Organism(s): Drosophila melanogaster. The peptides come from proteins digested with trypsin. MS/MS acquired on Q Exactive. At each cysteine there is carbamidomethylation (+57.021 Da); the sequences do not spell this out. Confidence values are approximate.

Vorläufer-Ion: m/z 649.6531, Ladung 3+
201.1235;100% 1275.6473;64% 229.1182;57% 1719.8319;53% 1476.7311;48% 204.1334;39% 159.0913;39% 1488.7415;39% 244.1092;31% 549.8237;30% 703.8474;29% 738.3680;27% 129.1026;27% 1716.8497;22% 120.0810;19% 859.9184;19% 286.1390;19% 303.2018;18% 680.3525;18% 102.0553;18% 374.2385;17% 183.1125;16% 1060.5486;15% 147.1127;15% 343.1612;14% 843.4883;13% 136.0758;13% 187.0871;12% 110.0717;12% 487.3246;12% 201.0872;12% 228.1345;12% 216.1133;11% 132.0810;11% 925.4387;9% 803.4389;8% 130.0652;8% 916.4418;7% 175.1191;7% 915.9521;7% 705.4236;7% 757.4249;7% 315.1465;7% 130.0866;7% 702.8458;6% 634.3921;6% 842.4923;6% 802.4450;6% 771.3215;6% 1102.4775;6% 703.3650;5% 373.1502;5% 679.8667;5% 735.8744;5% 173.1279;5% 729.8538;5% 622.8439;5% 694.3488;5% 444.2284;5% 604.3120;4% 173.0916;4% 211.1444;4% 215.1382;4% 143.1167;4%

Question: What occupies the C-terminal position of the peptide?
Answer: Lysine (K)

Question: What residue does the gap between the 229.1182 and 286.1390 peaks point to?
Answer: Between the peaks lies a gap of 57.0208, matching glycine (G), for which the residue mass is 57.0215.

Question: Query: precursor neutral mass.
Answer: That works out to 1945.937 Da: (m/z − 1.00728) × 3.

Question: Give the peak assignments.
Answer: 201.1235: a(2) | 1275.6473: y(12) | 229.1182: b(2) | 204.1334: y(2) | 159.0913: Imm-W | 244.1092: GW internal | 738.3680: y(14)^2 | 129.1026: y(1)-18 | 120.0810: Imm-F | 859.9184: y(16)^2 | 286.1390: b(3) | 303.2018: y(3) | 102.0553: Imm-E | 374.2385: y(4) | 1060.5486: y(10) | 147.1127: y(1) | 110.0717: Imm-H | 487.3246: y(5) | 201.0872: AE internal | 228.1345: AVG internal | 216.1133: GW-28 internal | 705.4236: y(7) | 315.1465: GWA internal | 130.0866: y(1)-17 | 702.8458: y(13)^2 | 634.3921: y(6) | 842.4923: y(8) | 373.1502: EGW internal | 729.8538: y(14)-17^2 | 173.0916: AE-28 internal

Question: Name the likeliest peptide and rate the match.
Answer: VEGWAESQSMHAFLAVGK [99%]

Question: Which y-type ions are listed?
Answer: y1, y2, y3, y4, y5, y6, y7, y8, y10, y12, y13, y14 and y16.

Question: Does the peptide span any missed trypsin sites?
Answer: None present.

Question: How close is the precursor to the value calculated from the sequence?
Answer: +0.9 ppm, based on a calculated m/z of 649.6525.